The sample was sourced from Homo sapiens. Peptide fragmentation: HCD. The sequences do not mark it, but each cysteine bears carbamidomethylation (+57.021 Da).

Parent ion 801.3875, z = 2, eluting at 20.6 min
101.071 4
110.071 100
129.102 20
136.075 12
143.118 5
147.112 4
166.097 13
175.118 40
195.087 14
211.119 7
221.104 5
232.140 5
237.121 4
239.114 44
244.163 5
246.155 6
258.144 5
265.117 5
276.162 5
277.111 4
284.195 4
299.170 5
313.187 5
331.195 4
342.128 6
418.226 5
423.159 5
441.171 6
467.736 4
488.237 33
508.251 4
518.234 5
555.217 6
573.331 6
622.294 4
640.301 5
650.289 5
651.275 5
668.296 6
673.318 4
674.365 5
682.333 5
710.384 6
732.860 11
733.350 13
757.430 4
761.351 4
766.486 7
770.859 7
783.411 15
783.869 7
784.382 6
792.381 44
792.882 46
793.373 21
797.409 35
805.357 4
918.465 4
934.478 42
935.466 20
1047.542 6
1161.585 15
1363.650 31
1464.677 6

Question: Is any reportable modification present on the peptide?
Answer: Negative.

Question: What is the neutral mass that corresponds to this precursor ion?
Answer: Neutral mass: 1600.760 Da; formula: (m/z − 1.00728) × 2.

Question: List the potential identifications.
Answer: HTSDNIHSASLYTR - almost certain, 99%

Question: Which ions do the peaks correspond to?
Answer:
| m/z | ion |
|---|---|
| 110.071 | imm(H) |
| 792.882 | precursor-17(2+) |
| 239.114 | b2 |
| 792.381 | precursor-18(2+) |
| 934.478 | y8 |
| 175.118 | y1 |
| 797.409 | y7 |
| 1363.650 | y12 |
| 1161.585 | y10 |
| 136.075 | imm(Y) |
| 732.860 | y13(2+) |
| 211.119 | a2 |
| 441.171 | b4 |
| 1047.542 | y9 |
| 710.384 | y6 |
| 555.217 | b5 |
| 668.296 | b6 |
| 221.104 | b2-18 |
| 423.159 | b4-18 |
| 276.162 | y2 |
| 265.117 | int. YT |
| 651.275 | b6-17 |
| 640.301 | a6 |
| 682.333 | y12(2+) |
| 650.289 | b6-18 |
| 673.318 | y12-18(2+) |
| 467.736 | y8(2+) |
| 805.357 | b7 |
| 237.121 | int. YT-28 |

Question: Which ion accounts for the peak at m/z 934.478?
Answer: m/z 934.478 corresponds to y8, i.e. the last 8 residues (HSASLYTR), charge 1+.

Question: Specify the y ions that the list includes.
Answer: y1, y2, y6, y7, y8, y9, y10, y12 and y13.

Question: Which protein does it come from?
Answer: Histone-lysine N-methyltransferase ASH1L (ASH1L, Q9NR48), residues 2383 to 2396.

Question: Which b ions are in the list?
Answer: b2, b4, b5, b6 and b7.